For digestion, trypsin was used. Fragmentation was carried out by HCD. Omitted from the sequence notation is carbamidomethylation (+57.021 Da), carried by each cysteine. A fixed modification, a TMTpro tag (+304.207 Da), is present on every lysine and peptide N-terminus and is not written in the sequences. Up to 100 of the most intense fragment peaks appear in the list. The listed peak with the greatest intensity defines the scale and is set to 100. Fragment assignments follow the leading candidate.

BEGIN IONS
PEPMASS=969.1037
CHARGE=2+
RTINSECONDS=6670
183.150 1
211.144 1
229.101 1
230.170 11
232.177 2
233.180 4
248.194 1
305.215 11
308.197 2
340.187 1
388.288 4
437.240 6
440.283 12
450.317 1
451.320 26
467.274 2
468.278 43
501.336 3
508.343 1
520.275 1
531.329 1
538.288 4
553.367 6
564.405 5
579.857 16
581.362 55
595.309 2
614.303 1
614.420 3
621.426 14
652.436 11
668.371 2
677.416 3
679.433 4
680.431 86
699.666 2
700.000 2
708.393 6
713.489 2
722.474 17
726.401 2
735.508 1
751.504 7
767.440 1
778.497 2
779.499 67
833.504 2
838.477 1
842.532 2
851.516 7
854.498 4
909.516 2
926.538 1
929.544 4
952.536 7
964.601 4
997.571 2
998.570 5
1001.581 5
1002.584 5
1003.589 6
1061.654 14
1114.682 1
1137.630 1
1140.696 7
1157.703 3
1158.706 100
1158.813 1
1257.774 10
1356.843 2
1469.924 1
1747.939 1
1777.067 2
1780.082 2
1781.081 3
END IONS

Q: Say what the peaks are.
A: y1 +K 451.320, y2 +L 564.405, y3 +G 621.426, y4 +T 722.474, y5 +E 851.516, y6 +L 964.601, y7 +P 1061.654, y7(2+) 531.329, y8 +P 1158.706, y8(2+) 579.857, y9 +V 1257.774, y10 +V 1356.843, y11 +L 1469.924, b1 +Y 468.278, b2 +L 581.362, b3 +V 680.431, b4 +V 779.499, y5-18 833.504, y8-18 1140.696, a1 440.283, a2 553.367, a3 652.436, a4 751.504, int PL-28 183.150, int PL 211.144, int PPL 308.197, int PLE 340.187, int PPLE 437.240, int PPLET 538.288, int PPLETG 595.309, whole tag 305.215

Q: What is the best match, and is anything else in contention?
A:
1. YLVVPPLETGLK (prob. 0.99)

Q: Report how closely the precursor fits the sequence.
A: That is an error of +1.8 ppm, since the calculated m/z is 969.1020.